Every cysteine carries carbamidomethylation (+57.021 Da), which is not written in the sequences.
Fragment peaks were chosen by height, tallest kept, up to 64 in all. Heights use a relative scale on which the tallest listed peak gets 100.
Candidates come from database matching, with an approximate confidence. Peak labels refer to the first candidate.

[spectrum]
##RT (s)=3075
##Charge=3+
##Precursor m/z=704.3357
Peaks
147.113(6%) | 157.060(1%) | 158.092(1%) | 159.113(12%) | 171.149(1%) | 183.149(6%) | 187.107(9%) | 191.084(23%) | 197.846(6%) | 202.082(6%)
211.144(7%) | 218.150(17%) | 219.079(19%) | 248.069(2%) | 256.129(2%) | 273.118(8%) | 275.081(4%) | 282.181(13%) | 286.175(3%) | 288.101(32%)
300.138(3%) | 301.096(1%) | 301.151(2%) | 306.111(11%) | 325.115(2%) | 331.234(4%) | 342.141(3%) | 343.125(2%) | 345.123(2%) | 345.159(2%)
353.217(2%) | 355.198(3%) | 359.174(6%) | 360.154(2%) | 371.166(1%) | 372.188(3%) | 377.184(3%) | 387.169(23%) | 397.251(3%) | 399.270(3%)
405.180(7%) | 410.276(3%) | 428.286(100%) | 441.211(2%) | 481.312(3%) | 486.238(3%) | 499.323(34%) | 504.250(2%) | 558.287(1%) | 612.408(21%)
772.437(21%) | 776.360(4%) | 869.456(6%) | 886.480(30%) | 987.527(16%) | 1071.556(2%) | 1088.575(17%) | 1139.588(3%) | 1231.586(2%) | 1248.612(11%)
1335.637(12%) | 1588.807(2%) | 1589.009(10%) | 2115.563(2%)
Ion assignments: y1 +K = 147.113 | y2 +A = 218.150 | y3 +L = 331.234 | y4 +P = 428.286 | y5 +A = 499.323 | y6 +L = 612.408 | y7 +C = 772.437 | y8 +N = 886.480 | y9 +T = 987.527 | y10 +T = 1088.575 | y11 +C = 1248.612 | y12 +S = 1335.637 | b2 +SM = 219.079 | b3 +S = 306.111 | b4 +V = 405.180 | b5 +V = 504.250 | b8 +SNA = 776.360 | y4-H2O = 410.276 | y8-NH3 = 869.456 | y10-NH3 = 1071.556 | y11-NH3 = 1231.586 | b3-H2O = 288.101 | b4-H2O = 387.169 | b5-H2O = 486.238 | a2 = 191.084 | a4 = 377.184 | internal SV-CO = 159.113 | internal PL-CO = 183.149 | internal SV = 187.107 | internal SN = 202.082 | internal PL = 211.144 | internal SC = 248.069 | internal SNA = 273.118 | internal NC = 275.081 | internal LAP = 282.181 | internal SVV = 286.175 | internal VSN = 301.151 | internal CLA = 345.159 | internal APLA = 353.217 | internal SNAS = 360.154 | internal VSNA = 372.188
Best hit: SMSVVSNASCTTNCLAPLAK
Confidence: 0.99
Modifications: only the fixed ones
Error: -0.2 ppm
Matched intensity: 89%
Bonds covered: 16 of 19
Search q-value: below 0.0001
Stretches of unproven order: S1-M2, S6-A8

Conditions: The sample originates from Schistosoma mansoni. Sample details: material: esophageal fragment of adult worm; time: adult, 45 days after mouse infection. enzyme=trypsin. The data come from Q Exactive HF.